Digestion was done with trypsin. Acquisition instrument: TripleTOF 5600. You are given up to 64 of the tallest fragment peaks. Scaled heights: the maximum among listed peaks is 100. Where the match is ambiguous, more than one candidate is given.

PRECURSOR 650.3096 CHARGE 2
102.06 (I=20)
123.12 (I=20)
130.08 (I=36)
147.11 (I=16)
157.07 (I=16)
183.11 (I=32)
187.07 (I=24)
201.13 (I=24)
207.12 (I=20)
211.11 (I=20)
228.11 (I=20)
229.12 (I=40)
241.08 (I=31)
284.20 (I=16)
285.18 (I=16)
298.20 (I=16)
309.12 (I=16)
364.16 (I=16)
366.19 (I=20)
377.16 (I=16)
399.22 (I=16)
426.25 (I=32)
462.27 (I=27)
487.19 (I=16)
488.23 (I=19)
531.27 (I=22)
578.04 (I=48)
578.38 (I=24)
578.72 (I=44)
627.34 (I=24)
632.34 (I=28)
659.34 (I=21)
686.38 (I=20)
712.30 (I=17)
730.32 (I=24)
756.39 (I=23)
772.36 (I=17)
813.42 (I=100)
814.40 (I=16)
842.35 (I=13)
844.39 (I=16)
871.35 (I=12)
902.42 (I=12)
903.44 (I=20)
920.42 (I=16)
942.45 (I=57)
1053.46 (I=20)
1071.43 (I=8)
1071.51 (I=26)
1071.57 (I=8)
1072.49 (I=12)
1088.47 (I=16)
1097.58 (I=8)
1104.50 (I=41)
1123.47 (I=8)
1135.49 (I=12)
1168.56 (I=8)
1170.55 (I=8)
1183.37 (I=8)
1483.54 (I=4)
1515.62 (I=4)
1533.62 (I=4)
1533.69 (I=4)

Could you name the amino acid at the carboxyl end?
Lysine, K.

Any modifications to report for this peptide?
Modifications to report: none.

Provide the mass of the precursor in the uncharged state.
1298.605 Da [(m/z − 1.00728) × 2].

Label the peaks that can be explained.
813.42  y7
942.45  y8
229.12  b2
130.08  y1-NH3
1071.51  y9
627.34  y5
756.39  y6
102.06  a1
211.11  b2-H2O
1053.46  y9-H2O
147.11  y1
487.19  b4
1135.49  b10-H2O
1170.55  y10

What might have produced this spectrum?
EVEEGESFFVK (very strong, 99%)

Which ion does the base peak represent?
The ion y7 accounts for m/z 813.42: the last 7 residues (GESFFVK), charge 1+.

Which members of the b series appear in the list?
b2 and b4.